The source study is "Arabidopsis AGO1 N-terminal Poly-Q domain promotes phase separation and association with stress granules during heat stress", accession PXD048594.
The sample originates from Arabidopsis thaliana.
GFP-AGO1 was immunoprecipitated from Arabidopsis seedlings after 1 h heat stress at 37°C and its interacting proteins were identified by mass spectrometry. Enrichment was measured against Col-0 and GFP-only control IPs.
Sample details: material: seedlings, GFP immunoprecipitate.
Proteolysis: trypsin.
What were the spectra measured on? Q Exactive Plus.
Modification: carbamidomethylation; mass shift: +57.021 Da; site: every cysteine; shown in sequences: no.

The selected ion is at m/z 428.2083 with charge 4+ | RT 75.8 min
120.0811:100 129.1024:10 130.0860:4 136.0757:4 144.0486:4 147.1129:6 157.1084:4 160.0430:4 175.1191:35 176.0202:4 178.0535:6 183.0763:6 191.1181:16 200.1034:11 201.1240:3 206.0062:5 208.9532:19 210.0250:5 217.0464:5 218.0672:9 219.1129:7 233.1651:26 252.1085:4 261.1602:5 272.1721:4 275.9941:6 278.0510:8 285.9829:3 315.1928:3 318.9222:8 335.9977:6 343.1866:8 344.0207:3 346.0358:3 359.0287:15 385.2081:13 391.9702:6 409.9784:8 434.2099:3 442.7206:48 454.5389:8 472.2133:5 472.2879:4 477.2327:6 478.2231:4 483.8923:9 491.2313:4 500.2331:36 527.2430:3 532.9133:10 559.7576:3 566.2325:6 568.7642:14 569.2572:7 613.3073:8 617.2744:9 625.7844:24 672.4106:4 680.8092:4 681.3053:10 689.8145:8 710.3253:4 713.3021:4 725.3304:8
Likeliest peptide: LFAQNHN(+0.98)DRHSVDR [secure, 99%]
Modified residues: deamidation on N7; Order not shown by the fragments: H10-D13
Peak annotations: 120.08 imm. F | 157.11 y1-H2O | 175.12 y1 | 191.12 internal FA-CO | 200.10 internal AQ | 219.11 internal FA | 233.17 a2 | 252.11 internal NH | 261.16 b2 | 385.21 y6(2+) | 434.21 y7-NH3(2+) | 442.72 y7(2+) | 483.89 y12(3+) | 491.23 y8-H2O(2+) | 500.23 y8(2+) | 532.91 y13(3+) | 559.76 y9-H2O(2+) | 568.76 y9(2+) | 613.31 y5 | 617.27 y10-NH3(2+) | 625.78 y10(2+) | 680.81 y11-H2O(2+) | 681.31 y11-NH3(2+) | 689.81 y11(2+) | 725.33 y12(2+)